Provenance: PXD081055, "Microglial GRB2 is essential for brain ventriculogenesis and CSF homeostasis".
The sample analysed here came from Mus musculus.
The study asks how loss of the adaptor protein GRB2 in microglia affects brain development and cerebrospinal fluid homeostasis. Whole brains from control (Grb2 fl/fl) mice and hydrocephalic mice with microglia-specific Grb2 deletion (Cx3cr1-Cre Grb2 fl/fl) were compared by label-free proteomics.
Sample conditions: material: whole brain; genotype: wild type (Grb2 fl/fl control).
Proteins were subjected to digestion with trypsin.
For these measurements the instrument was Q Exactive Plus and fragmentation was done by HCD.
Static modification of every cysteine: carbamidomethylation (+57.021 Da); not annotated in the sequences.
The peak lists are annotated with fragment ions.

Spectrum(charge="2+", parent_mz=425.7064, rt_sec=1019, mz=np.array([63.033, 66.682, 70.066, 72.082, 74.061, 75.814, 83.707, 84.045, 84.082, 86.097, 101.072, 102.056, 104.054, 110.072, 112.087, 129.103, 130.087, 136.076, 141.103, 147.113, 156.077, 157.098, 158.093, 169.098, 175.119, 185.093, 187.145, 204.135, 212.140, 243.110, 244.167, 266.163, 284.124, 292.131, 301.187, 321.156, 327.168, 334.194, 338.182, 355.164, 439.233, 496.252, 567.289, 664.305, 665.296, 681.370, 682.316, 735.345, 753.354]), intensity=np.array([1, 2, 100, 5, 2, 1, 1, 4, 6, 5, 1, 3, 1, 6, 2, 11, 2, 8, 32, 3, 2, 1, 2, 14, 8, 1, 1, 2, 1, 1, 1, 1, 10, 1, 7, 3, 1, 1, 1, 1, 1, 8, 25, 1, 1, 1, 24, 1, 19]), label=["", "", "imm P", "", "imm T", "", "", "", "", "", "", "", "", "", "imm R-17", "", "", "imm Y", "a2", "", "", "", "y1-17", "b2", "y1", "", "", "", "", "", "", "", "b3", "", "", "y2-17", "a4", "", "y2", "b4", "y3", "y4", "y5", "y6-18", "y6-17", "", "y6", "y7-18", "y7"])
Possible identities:
- PADAGTYR	0.99
Modifications: none
Precursor error: +0.2 ppm
Matched intensity: 78%
Bonds covered: 7 of 7
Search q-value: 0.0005
Protein's organism: Mus musculus
Neutral mass: 849.398 Da
Order not fixed by the main ion series: none